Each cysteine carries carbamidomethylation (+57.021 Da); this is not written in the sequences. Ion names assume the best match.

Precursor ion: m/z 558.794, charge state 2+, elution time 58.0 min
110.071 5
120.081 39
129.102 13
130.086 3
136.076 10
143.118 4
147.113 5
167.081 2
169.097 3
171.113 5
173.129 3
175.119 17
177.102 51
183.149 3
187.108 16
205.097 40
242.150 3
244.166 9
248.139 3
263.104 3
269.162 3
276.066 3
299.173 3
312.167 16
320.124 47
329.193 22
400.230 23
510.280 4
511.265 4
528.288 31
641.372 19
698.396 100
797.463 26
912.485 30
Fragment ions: 175.119 -> y1; 329.193 -> y3; 400.230 -> y4; 528.288 -> y5; 641.372 -> y6; 698.396 -> y7; 797.463 -> y8; 912.485 -> y9; 205.097 -> b2; 320.124 -> b3; 312.167 -> y3-17; 511.265 -> y5-17; 177.102 -> a2; 143.118 -> int GL-28; 169.097 -> int AP; 171.113 -> int GL; 242.150 -> int LQ; 263.104 -> int FD; 299.173 -> int GLQ; 120.081 -> Imm-F
Suggested sequence: GFDVGLQAPGR [confident, 99%]
PTMs: none; Chemical formula: C49H77N15O15; Theoretical neutral mass: 1115.5724 Da; Matched intensity: 86%; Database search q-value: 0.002; Species: Solanum lycopersicum; Observed mass: 1115.573 Da; Peptide ends: one end was not made by the enzyme; Order not shown by the fragments: G1-F2, P9-G10

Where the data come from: The biological material was derived from Solanum lycopersicum. Recorded for this sample: strain: Micro-Tom; material: stamens from 10 mm floral buds. Protease used: trypsin. Spectra from Q Exactive.